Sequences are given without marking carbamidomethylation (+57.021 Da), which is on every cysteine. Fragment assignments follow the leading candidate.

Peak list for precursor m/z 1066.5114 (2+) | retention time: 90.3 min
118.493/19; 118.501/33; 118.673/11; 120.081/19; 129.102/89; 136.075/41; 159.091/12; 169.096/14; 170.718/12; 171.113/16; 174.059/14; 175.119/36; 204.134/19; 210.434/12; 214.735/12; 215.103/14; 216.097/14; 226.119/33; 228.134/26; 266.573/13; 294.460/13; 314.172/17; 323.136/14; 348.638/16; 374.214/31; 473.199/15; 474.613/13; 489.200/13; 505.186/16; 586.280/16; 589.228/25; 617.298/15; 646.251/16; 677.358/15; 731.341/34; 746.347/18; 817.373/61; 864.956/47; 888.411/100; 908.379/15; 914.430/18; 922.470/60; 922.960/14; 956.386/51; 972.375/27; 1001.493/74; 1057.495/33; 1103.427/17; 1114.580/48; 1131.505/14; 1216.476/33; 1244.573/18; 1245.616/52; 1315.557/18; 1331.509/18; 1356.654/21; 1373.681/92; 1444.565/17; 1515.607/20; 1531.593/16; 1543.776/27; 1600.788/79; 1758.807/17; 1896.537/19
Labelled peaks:
ion	m/z
int. GI	171.11
b_1	174.06
y_1	175.12
int. GGI	228.13
y_3	374.21
b_5	589.23
y_5	617.30
b_6	646.25
y_6	746.35
y_7	817.37
y_16^2+	864.96
y_8	888.41
y_17^2+	922.47
y_9	1001.49
parent-H2O^2+	1057.50
y_10	1114.58
b_10	1131.51
y_11	1245.62
y_12-NH3	1356.65
y_12	1373.68
y_14	1543.78
y_15	1600.79
b_16	1758.81
Proposed peptide: [Acetyl]-MDDKGGIQMLLAAEQDAQR, probability 99%
Mods: acetylation on the N-terminus | Theoretical neutral mass: 2131.0038 Da | Mass error: +2.1 ppm | Matched intensity: 52% | Protein: V-type proton ATPase subunit G (AXG93_1988s1240, A0A176VVJ0) | Position in protein: 1-19 | Neutral mass: 2131.008 Da | Order not fixed by the main ion series: Q15-D16, A17-Q18

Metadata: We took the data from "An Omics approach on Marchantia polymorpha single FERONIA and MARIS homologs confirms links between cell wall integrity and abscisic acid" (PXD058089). The sample derives from Marchantia polymorpha. Conditions of this sample: run type: fraction series; material: thallus with rhizoids; pooled conditions: Tak-1, Tak-2, Mpfer-1, Mpmri-1; extract: strong cation exchange fractionation; fraction: SCX fraction 5. The proteins underwent trypsin digestion. Fragmentation by HCD; spectra measured on Q Exactive Plus.